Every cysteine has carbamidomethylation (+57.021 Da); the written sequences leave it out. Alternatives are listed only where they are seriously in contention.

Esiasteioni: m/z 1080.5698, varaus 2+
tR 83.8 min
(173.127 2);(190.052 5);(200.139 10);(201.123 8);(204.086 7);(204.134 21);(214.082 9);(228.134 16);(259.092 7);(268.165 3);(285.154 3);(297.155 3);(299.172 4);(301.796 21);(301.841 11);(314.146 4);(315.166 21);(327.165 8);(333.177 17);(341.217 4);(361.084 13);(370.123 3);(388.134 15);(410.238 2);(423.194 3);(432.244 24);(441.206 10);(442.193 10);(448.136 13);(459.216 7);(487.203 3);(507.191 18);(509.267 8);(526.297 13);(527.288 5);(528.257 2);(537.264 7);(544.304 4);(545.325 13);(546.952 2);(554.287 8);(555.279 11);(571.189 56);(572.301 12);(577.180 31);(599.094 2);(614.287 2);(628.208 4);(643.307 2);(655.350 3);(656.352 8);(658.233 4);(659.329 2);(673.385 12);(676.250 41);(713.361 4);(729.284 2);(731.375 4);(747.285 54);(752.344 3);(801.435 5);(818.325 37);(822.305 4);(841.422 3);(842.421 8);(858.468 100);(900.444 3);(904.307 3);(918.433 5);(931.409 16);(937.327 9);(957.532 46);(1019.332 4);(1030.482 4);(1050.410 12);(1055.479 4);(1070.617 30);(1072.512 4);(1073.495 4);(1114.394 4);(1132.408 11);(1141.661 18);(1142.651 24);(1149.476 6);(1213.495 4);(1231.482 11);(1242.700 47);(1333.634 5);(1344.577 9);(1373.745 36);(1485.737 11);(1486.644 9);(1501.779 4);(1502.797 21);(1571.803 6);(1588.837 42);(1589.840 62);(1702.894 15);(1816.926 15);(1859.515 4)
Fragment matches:
- 173.127: internal-SI-28
- 200.139: internal-IN-28
- 201.123: internal-SI
- 204.134: y(2)
- 214.082: b(3)-18
- 228.134: internal-IN
- 285.154: internal-VGQ
- 314.146: internal-GQQ
- 315.166: y(3)-18
- 327.165: b(4)-18
- 333.177: y(3)
- 341.217: internal-INI
- 432.244: y(4)
- 441.206: b(5)-18
- 442.193: b(5)-17
- 459.216: b(5)
- 544.304: a(6)
- 545.325: y(5)
- 554.287: b(6)-18
- 555.279: b(6)-17
- 572.301: b(6)
- 656.352: y(6)-17
- 659.329: b(7)
- 673.385: y(6)
- 801.435: y(7)
- 858.468: y(8)
- 918.433: b(9)
- 957.532: y(9)
- 1070.617: y(10)
- 1072.512: b(11)-18
- 1073.495: b(11)-17
- 1141.661: y(11)
- 1242.700: y(12)
- 1373.745: y(13)
- 1501.779: y(14)
- 1571.803: y(15)-17
- 1588.837: y(15)
- 1589.840: y(15) isotope
Best hit: GSSINISQMTALVGQQIVEGK [99%]
Calculated mass: 2159.1256 Da; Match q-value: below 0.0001; Protein: DNA-directed RNA polymerase subunit (SMACR_05005, A0A8S9A4X7); Protein's organism: Sordaria macrospora; Measured neutral mass: 2159.125 Da; Order not shown by the fragments: G1-N5, G20-K21

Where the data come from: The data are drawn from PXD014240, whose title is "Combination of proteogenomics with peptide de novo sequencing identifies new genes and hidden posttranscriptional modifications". The sample material stems from Sordaria macrospora. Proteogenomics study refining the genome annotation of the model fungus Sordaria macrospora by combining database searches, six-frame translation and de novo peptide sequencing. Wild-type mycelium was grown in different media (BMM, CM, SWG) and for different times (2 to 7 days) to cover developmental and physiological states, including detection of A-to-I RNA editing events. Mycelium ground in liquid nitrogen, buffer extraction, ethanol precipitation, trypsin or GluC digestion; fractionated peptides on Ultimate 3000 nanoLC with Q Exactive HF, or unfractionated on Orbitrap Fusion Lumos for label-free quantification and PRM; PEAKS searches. Conditions of this sample: strain: R19027 (wild type); genotype: wild type; genome: PRJNA391581; material: mycelium; time: 7 days; medium: BMM liquid medium; method: trypsin digestion, pH 8. The digest was prepared with trypsin.